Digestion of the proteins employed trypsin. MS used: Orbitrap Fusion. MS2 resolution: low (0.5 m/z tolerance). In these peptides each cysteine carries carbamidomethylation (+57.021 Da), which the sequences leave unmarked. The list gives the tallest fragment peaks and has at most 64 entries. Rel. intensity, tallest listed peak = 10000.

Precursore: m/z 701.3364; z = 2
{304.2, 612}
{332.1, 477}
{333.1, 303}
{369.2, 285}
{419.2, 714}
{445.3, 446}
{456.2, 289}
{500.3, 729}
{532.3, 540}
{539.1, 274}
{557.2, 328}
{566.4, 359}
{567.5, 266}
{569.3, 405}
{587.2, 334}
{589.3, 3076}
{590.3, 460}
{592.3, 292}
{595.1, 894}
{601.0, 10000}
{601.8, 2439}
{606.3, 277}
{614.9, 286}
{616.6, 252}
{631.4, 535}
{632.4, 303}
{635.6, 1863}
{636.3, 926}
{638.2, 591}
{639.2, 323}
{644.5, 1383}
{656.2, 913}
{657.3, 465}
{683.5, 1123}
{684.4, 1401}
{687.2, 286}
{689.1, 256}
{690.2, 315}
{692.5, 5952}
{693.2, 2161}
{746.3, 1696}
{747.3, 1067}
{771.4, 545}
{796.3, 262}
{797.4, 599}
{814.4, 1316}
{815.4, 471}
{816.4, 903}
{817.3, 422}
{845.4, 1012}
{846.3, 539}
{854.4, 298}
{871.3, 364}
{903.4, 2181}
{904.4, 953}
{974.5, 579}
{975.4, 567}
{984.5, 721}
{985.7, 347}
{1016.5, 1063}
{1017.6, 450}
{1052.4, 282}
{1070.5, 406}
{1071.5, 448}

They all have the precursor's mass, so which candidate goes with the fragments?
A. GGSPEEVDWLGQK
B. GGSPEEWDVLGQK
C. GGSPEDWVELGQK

The peptide is GGSPEEVDWLGQK (A). The b and y ions that match come to 12 for A, 8 for B and 6 for C.

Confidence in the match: 99%
Fragment ions: y3 = 332.1, y4 = 445.3, b6-H2O = 539.1, b6 = 557.2, y10²⁺ = 601.0, y5 = 631.4, b7-H2O = 638.2, b7-H2O iso1 = 639.2, y11²⁺ = 644.5, b7 = 656.2, b7 iso1 = 657.3, p-H2O²⁺ = 692.5, p-NH3²⁺ = 693.2, y6 = 746.3, y6 iso1 = 747.3, b8 = 771.4, y7 = 845.4, y7 iso1 = 846.3, y8 = 974.5, b10-H2O = 1052.4, b10 = 1070.5